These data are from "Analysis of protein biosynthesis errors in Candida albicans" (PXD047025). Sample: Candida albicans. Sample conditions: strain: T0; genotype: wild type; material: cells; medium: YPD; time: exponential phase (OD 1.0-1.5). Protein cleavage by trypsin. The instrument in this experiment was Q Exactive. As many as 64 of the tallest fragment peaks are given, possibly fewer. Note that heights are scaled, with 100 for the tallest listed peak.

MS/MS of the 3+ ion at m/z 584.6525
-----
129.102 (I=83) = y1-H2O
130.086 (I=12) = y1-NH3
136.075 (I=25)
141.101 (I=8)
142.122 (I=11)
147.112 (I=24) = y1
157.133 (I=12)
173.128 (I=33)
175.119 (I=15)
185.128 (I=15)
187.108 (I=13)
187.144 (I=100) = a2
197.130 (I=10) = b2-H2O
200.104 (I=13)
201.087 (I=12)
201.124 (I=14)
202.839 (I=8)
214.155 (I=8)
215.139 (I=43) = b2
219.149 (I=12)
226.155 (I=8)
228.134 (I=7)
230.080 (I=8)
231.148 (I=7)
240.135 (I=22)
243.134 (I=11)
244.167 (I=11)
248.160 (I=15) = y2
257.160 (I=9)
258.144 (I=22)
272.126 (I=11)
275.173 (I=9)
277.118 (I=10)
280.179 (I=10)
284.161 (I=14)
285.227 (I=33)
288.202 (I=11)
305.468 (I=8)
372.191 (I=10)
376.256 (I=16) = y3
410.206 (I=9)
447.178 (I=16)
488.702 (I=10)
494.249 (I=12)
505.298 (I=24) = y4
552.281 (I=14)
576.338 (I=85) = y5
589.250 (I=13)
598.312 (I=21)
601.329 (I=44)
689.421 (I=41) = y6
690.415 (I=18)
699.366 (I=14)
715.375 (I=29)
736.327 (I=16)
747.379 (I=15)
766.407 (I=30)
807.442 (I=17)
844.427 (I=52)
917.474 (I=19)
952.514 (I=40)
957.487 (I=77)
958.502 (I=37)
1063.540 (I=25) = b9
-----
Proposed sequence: TIIKESDEFIAEKTK, 99%
Calculated monoisotopic mass: 1750.9353 Da | Share of listed intensity explained: 34% | Bonds covered: 7 of 14 | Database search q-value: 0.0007 | Source protein: Triosephosphate isomerase (TPI1, Q9P940) | Protein's organism: Candida albicans | Measured neutral mass: 1750.936 Da